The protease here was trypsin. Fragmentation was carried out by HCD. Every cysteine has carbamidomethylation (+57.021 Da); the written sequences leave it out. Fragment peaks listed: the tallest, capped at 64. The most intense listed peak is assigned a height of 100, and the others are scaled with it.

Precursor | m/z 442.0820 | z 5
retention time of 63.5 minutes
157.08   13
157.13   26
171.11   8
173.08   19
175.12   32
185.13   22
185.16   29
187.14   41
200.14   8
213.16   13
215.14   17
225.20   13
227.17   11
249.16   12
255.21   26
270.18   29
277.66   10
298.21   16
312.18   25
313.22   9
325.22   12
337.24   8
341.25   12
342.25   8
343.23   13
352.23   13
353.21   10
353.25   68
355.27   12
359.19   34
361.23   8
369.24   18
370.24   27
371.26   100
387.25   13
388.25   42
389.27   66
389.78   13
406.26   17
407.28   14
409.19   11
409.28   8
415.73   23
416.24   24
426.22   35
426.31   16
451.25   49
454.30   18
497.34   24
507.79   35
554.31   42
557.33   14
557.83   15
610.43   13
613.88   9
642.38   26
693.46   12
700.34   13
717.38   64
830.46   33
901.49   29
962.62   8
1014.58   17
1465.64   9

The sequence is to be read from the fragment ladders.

The precursor has m/z 442.0820 and charge 5+, which gives a neutral mass of 2205.374 Da.

Here is the y series, read from the C-terminus and starting from water plus a proton (19.018):
y1 175.12: +156.10 = R
y2 312.18: +137.06 = H
y3 426.22: +114.04 = N
y4 554.31: +128.09 = K
y5 717.38: +163.07 = Y
y6 830.46: +113.08 = L/I
y7 901.49: +71.03 = A
y8 1014.58: +113.09 = L/I
From the last y ion up to MH+: 1191.80 = unidentified residues

b series (read from the N-terminus; start 1.007, a proton):
b2 200.14: +199.13 = perhaps A + K (order unknown)
b3 313.22: +113.08 = L/I
b4 426.31: +113.09 = L/I
b5 497.34: +71.03 = A
b6 610.43: +113.09 = L/I

Joining the ladders at b 610.43 and y 1014.58: 582.38 = unidentified residues

So far the sequence reads {199.13}LLAL{582.38}LALYKNHR, with masses in place of the unread parts. I and L are not distinguished.

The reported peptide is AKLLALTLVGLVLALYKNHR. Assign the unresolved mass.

AK accounts for the 199.13 gap (calc. 199.132).
TLVGLV accounts for the 582.38 gap (calc. 582.374).
The peptide's calculated mass is 2205.373 Da.

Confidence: 0.99
Fragment ions: 157.13 int LA-CO; 171.11 int GL; 175.12 y1; 185.13 int LA; 185.16 int LV-CO; 187.14 int LT-CO; 200.14 b2; 213.16 int LV; 215.14 int LT; 227.17 int LL; 270.18 int LVG; 277.66 y4++; 298.21 int LLA; 312.18 y2; 313.22 b3; 355.27 int KLL; 359.19 y5++; 409.19 y3-NH3; 409.28 b4-NH3; 415.73 y6++; 416.24 y6++ isotope; 426.22 y3; 426.31 b4; 451.25 y7++; 497.34 b5; 507.79 y8++; 554.31 y4; 557.33 y9++; 557.83 y9++ isotope; 610.43 b6; 613.88 y10++; 642.38 y11++; 693.46 b7-H2O; 700.34 y5-NH3; 717.38 y5; 830.46 y6; 901.49 y7; 962.62 b10-H2O; 1014.58 y8